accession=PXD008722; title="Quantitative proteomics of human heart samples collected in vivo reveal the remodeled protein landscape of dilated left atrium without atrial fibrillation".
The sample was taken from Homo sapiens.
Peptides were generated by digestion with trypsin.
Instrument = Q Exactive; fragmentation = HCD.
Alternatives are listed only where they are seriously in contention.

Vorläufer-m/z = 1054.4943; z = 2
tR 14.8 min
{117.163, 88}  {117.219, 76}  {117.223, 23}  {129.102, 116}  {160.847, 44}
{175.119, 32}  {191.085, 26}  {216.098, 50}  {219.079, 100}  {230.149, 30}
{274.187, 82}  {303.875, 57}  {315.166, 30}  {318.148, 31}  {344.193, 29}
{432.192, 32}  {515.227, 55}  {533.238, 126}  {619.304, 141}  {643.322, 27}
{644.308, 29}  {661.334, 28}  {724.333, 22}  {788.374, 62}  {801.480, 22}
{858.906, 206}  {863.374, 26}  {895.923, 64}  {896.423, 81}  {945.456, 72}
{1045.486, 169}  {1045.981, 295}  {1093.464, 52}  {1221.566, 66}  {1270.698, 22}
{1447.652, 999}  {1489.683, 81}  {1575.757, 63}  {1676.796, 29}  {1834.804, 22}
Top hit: SMVNTKPEKTEEDSEEVR 99%
PTMs: none | Error: +0.1 ppm | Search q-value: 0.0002 | Source protein: Hsp90 co-chaperone Cdc37 (CDC37, Q16543) | Neutral mass: 2106.974 Da | Residues whose order the peaks leave open: S1-M2, P7-E8, T10-E11, E12-D13, S14-E16
Peaks accounted for:
175.119  y1
274.187  y2
619.304  y5
863.374  y7
1093.464  y9
1221.566  y10
1447.652  y12
724.333  y12^2
1575.757  y13
788.374  y13^2
1676.796  y14
895.923  y15^2
945.456  y16^2
219.079  b2
318.148  b3
432.192  b4
533.238  b5
661.334  b6
1489.683  b13
1834.804  b16
515.227  b5-H2O
643.322  b6-H2O
644.308  b6-NH3
191.085  a2
1045.486  precursor-H2O^2
1045.981  precursor-NH3^2
216.098  internal NT
230.149  internal TK
315.166  internal VNT
344.193  internal NTK
896.423  y15^2 M+1